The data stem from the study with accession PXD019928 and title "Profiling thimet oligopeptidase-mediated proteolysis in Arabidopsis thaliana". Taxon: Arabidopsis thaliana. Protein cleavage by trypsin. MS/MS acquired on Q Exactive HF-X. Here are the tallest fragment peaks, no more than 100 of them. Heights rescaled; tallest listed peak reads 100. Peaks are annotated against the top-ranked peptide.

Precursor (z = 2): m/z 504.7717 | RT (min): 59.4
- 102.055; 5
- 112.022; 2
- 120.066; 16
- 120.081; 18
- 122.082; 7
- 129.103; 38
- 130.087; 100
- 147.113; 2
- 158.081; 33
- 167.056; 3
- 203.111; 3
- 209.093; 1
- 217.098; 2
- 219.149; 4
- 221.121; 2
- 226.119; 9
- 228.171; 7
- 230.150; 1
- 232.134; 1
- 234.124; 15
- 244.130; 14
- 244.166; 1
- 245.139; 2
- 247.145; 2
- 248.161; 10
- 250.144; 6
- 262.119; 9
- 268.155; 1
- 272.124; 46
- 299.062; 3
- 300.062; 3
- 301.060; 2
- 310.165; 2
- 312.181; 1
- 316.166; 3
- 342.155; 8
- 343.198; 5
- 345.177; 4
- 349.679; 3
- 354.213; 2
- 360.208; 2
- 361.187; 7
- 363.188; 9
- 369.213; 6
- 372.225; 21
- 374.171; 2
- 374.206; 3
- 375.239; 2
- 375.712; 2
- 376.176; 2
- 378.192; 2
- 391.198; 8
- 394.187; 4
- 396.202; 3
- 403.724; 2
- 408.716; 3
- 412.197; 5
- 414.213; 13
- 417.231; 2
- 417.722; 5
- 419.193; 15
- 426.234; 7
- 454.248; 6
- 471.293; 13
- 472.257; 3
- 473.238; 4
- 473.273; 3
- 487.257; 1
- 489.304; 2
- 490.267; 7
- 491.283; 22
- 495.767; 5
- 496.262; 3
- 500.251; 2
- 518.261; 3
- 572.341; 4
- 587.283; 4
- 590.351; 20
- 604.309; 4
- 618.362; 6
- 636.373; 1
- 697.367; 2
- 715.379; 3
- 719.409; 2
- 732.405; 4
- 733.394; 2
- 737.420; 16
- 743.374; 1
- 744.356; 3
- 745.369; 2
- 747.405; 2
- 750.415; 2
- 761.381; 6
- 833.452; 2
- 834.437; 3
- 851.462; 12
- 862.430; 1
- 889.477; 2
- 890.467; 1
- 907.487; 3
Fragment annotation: 147.113 [y1], 491.283 [y4], 590.351 [y5], 737.420 [y6], 369.213 [y6^2+], 272.124 [b3], 419.193 [b4], 518.261 [b5], 862.430 [b8], 129.103 [y1-H2O], 130.087 [y1-NH3], 473.273 [y4-H2O], 572.341 [y5-H2O], 719.409 [y6-H2O], 360.208 [y6-H2O^2+], 500.251 [b5-H2O], 244.130 [a3], 391.198 [a4], 490.267 [a5], 834.437 [a8], 495.767 [precursor-H2O^2+], 496.262 [precursor-NH3^2+], 219.149 [internal FV-CO], 247.145 [internal FV], 345.177 [internal ESK], 102.055 [imm(E)], 120.081 [imm(F)]
Peptide candidates: {"VN(deam)GFVESKK": "favoured, 65%", "VGN(deam)FVESKK": "outside chance, 15%"}
The order of two neighbouring residues is in doubt.
Measured neutral mass: 1007.529 Da